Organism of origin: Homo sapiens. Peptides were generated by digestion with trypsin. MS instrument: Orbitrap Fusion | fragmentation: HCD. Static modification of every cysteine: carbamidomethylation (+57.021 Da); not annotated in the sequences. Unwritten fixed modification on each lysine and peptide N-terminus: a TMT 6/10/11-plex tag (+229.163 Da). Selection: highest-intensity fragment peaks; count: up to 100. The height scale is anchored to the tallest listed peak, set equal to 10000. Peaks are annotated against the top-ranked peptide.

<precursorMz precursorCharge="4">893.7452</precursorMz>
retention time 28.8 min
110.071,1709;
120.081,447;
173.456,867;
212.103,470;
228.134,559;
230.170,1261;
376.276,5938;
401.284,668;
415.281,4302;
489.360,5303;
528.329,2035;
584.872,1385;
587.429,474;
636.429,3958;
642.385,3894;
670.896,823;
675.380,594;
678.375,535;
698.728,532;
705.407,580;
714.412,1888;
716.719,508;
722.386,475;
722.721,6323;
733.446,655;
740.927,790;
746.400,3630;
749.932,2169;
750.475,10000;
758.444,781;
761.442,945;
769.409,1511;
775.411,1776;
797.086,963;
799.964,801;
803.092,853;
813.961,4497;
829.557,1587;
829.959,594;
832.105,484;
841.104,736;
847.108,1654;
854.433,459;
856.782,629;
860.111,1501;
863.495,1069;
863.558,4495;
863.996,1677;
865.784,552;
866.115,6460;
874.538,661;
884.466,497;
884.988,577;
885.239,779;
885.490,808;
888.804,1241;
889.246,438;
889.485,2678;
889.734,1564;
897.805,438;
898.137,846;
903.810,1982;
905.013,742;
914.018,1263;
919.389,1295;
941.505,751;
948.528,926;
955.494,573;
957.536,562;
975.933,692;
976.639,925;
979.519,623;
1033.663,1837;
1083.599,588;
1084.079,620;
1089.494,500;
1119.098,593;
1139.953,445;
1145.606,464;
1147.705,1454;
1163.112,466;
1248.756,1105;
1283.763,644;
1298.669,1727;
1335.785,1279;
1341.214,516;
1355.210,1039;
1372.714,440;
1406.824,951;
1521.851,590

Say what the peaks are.
m/z 110.071: H immonium
m/z 120.081: F immonium
m/z 228.134: QV internal
m/z 230.170: tag ion
m/z 376.276: y1
m/z 415.281: b3 2+
m/z 489.360: y2
m/z 528.329: b5 2+
m/z 584.872: b6 2+
m/z 587.429: b1
m/z 636.429: y3
m/z 642.385: b7 2+
m/z 670.896: b8 2+
m/z 705.407: b9-H2O 2+
m/z 714.412: b9 2+
m/z 722.721: b16 3+
m/z 733.446: y4-NH3
m/z 740.927: b10-H2O 2+
m/z 746.400: b17 3+
m/z 749.932: b10 2+
m/z 750.475: y4
m/z 775.411: b18 3+
m/z 813.961: b11 2+
m/z 829.557: b3
m/z 829.959: y13 2+
m/z 847.108: b20 3+
m/z 863.495: b12 2+
m/z 863.558: y5
m/z 863.996: b12 2+ 13C
m/z 866.115: b21 3+
m/z 889.246: parent-H2O 4+
m/z 889.485: parent-NH3 4+
m/z 889.734: parent-NH3 4+ 13C
m/z 903.810: b22 3+
m/z 905.013: b13-H2O 2+
m/z 914.018: b13 2+
m/z 941.505: b23 3+
m/z 948.528: b14-H2O 2+
m/z 957.536: b14 2+
m/z 976.639: y6
m/z 979.519: b24 3+
m/z 1033.663: y7
m/z 1119.098: b17 2+
m/z 1147.705: y8
m/z 1248.756: y9
m/z 1283.763: b7
m/z 1298.669: b21 2+
m/z 1335.785: y10
m/z 1355.210: b22 2+
m/z 1406.824: y11
m/z 1521.851: y12

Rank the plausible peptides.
{"KIEPELDGSAQVTSHDASTNGLINFIK": "very high"}

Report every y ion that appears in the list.
y1, y2, y3, y4, y5, y6, y7, y8, y9, y10, y11, y12 and y13.

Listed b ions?
b1, b3, b5, b6, b7, b8, b9, b10, b11, b12, b13, b14, b16, b17, b18, b20, b21, b22, b23 and b24.

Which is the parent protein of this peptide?
Glucose-6-phosphate isomerase (GPI, P06744), residues 524 to 550.